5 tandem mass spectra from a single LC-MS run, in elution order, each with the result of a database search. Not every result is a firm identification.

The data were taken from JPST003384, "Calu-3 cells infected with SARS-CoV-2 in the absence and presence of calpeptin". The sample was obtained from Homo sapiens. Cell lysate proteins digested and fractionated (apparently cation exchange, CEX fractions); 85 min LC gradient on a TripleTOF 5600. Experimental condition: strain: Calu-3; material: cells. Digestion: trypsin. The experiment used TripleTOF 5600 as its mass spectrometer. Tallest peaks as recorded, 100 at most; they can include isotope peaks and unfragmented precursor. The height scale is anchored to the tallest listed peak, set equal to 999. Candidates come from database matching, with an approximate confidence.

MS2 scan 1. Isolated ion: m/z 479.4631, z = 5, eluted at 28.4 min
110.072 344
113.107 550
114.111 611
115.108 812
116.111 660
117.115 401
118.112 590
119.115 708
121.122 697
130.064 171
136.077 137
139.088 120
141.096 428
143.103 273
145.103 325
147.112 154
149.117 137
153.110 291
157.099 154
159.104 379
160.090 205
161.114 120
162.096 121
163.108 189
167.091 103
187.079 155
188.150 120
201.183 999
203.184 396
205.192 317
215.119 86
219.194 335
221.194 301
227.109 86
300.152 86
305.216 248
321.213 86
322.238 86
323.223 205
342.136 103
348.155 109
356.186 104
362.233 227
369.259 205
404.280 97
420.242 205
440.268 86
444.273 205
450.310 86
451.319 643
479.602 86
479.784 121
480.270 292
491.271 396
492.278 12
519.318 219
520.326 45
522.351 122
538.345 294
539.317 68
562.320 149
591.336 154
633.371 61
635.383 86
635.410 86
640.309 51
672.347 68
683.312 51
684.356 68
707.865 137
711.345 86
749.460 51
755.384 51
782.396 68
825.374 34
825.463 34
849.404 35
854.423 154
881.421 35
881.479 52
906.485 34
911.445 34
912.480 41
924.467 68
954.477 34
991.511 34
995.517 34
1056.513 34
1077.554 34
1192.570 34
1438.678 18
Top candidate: (itraq8)-GEAAAERPGEAAVASSPSK(itraq8)
Match probability: 0.90
Mods: an iTRAQ 8-plex tag on the N-terminus and an iTRAQ 8-plex tag on K19
Bond coverage: 8 of 18
Source protein: Myristoylated alanine-rich C-kinase substrate (MARCKS, P29966)
Protein's organism: Homo sapiens
Assignments: 113.107 tag reporter | 114.111 tag reporter | 115.108 tag reporter | 116.111 tag reporter | 117.115 tag reporter | 118.112 tag reporter | 119.115 tag reporter | 121.122 tag reporter | 305.216 whole tag | 362.233 b1 | 451.319 y1 | 491.271 b2 | 492.278 b2 iso1 | 538.345 y2 | 562.320 b3 | 635.410 y3 | 672.347 b11 2+ | 707.865 b12 2+

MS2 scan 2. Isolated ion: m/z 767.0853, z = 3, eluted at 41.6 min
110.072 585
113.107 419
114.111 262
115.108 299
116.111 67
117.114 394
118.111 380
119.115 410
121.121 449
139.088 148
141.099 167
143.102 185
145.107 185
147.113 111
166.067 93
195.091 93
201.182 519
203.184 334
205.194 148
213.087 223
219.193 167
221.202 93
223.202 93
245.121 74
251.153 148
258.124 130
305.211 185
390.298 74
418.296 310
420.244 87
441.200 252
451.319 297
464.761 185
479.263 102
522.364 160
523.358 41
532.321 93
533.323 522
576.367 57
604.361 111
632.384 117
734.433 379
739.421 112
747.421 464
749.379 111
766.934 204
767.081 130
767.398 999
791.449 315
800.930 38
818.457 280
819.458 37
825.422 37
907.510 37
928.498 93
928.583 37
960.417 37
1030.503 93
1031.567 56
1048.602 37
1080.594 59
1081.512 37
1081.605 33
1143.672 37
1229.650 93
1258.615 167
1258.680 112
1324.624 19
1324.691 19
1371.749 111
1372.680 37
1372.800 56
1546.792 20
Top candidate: (itraq8)-IDVDAPDIDIHGPDAK(itraq8)
Match probability: 0.99
Mods: an iTRAQ 8-plex tag on the N-terminus and an iTRAQ 8-plex tag on K16
Bond coverage: 10 of 15
Source protein: Neuroblast differentiation-associated protein AHNAK (AHNAK, Q09666)
Protein's organism: Homo sapiens
Assignments: 110.072 Imm-H | 113.107 tag reporter | 114.111 tag reporter | 115.108 tag reporter | 116.111 tag reporter | 117.114 tag reporter | 118.111 tag reporter | 119.115 tag reporter | 121.121 tag reporter | 213.087 internal PD | 305.211 whole tag | 390.298 a1 | 418.296 b1 | 441.200 internal PDID | 451.319 y1 | 464.761 y6 2+ | 479.263 internal IDIH | 522.364 y2 | 533.323 b2 | 632.384 b3 | 734.433 y4 | 747.421 b4 | 767.081 precursor 3+ | 791.449 y5 | 818.457 b5 | 819.458 b5 iso1 | 825.422 y13-H2O 2+ | 928.498 y6 | 1371.749 b10

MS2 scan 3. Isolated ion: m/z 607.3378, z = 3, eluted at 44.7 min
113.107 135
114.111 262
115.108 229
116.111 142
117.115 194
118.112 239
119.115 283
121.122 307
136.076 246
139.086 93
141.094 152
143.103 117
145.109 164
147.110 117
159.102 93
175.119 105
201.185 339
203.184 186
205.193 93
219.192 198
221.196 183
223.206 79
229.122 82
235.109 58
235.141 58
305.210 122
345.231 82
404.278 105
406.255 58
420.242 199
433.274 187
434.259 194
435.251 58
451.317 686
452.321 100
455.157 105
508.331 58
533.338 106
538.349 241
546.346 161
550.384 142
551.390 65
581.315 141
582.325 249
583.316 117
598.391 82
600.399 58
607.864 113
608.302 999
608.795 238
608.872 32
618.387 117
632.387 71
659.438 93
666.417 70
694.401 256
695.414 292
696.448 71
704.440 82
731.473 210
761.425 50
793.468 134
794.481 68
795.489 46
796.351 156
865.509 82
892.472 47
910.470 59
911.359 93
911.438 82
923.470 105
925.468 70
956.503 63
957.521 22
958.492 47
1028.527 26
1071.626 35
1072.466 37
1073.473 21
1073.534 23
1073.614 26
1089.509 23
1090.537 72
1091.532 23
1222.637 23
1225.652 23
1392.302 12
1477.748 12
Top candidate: (itraq8)-EFLVAGGEDFK(itraq8)
Match probability: 0.70
Assignments: 113.107 tag reporter | 114.111 tag reporter | 115.108 tag reporter | 116.111 tag reporter | 117.115 tag reporter | 118.112 tag reporter | 119.115 tag reporter | 121.122 tag reporter | 406.255 a1 | 434.259 b1 | 451.317 y1 | 452.321 y1 iso1 | 581.315 b2 | 598.391 y2 | 666.417 a3 | 694.401 b3 | 695.414 y3-H2O | 793.468 b4 | 956.503 y6 | 1222.637 b9

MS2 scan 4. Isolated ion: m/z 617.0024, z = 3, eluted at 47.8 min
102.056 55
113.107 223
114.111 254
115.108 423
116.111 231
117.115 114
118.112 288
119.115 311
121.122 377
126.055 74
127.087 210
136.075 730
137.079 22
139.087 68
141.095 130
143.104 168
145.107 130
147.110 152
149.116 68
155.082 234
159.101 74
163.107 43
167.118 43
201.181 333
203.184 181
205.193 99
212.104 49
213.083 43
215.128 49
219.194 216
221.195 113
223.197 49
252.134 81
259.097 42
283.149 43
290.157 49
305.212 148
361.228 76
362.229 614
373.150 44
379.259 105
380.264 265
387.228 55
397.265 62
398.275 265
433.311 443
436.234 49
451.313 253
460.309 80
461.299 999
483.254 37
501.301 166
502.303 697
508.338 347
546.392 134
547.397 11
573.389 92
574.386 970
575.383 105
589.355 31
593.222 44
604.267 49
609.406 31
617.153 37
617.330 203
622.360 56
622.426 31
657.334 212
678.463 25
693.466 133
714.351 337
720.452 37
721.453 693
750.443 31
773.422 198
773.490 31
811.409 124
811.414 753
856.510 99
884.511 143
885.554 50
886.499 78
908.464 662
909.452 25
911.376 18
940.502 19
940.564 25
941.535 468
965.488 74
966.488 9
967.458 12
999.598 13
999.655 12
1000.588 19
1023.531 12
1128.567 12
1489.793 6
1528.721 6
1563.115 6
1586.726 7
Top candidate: (itraq8)-GVLFYGPPGC(mmts)GK(itraq8)
Match probability: 0.99
Mods: an iTRAQ 8-plex tag on the N-terminus, methylthio (MMTS) blocking on C10 and an iTRAQ 8-plex tag on K12
Bond coverage: 11 of 11
Source protein: Transitional endoplasmic reticulum ATPase (VCP, P55072)
Protein's organism: Homo sapiens
Assignments: 113.107 tag reporter | 114.111 tag reporter | 115.108 tag reporter | 116.111 tag reporter | 117.115 tag reporter | 118.112 tag reporter | 119.115 tag reporter | 121.122 tag reporter | 127.087 internal GP-CO | 136.075 Imm-Y | 137.079 Imm-Y iso1 | 155.082 internal GP | 252.134 internal GPP | 305.212 whole tag | 362.229 b1 | 433.311 a2 | 451.313 y1 | 461.299 b2 | 483.254 y7 2+ | 508.338 y2 | 546.392 a3 | 547.397 a3 iso1 | 574.386 b3 | 657.334 y3 | 714.351 y4 | 721.453 b4 | 811.409 y5 | 884.511 b5 | 908.464 y6 | 941.535 b6 | 965.488 y7 | 966.488 y7 iso1 | 1128.567 y8

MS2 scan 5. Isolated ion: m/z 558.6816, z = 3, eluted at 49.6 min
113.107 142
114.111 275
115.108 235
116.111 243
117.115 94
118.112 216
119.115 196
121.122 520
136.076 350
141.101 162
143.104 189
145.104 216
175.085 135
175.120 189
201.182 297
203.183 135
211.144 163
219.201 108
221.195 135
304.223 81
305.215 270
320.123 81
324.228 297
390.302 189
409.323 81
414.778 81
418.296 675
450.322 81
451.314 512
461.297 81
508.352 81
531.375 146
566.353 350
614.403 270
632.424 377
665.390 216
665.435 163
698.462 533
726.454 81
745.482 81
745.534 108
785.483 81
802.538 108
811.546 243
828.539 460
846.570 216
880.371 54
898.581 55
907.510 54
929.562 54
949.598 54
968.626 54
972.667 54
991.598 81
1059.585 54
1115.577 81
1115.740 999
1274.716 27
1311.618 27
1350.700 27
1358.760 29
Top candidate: (itraq8)-ILTLTYVDK(itraq8)
Match probability: 0.85
Mods: an iTRAQ 8-plex tag on the N-terminus and an iTRAQ 8-plex tag on K9
Bond coverage: 6 of 8
Source protein: Signal recognition particle receptor subunit alpha (SRPRA, P08240)
Protein's organism: Homo sapiens
Assignments: 113.107 tag reporter | 114.111 tag reporter | 115.108 tag reporter | 116.111 tag reporter | 117.115 tag reporter | 118.112 tag reporter | 119.115 tag reporter | 121.122 tag reporter | 136.076 Imm-Y | 390.302 a1 | 418.296 b1 | 451.314 y1 | 531.375 b2 | 566.353 y2 | 614.403 b3-H2O | 632.424 b3 | 828.539 b5-H2O | 846.570 b5 | 991.598 b6-H2O